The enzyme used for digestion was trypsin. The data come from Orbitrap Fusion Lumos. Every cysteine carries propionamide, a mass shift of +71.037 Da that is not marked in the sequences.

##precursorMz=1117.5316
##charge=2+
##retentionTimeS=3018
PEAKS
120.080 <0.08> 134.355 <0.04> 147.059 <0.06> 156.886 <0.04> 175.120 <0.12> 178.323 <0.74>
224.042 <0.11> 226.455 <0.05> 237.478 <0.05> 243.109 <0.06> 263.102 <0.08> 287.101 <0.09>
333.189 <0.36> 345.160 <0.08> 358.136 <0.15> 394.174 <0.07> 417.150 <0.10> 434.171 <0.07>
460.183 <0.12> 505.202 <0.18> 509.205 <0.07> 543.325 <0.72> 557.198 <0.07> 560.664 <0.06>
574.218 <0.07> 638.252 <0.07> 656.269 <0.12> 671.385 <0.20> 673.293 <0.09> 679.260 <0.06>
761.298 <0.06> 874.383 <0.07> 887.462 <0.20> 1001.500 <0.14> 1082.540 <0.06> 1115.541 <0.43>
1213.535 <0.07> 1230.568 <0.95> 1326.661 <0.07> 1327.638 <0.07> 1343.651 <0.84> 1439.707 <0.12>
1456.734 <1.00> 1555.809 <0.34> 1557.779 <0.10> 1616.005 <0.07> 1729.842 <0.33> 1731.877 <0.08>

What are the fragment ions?
ion	m/z
imm. F	120.080
y1	175.120
internal GNA	243.109
b2	263.102
internal DGN	287.101
y3	333.189
internal ACV	345.160
internal DGNA	358.136
b4	434.171
b5	505.202
y5	543.325
y6	671.385
b6	679.260
b7-NH3	761.298
b8-NH3	874.383
y8	887.462
y9	1001.500
y10	1115.541
y11-NH3	1213.535
y11	1230.568
y12	1343.651
y13-NH3	1439.707
y13	1456.734
y14	1555.809
y15	1729.842

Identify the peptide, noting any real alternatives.
  FDGNACVLLN[Deamidated]NNSEQPIGTR, 98%

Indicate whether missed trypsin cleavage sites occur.
Missed sites: 0.

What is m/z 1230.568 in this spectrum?
The identity of the m/z 1230.568 peak is y11: the last 11 residues (NNNSEQPIGTR), charge 1+.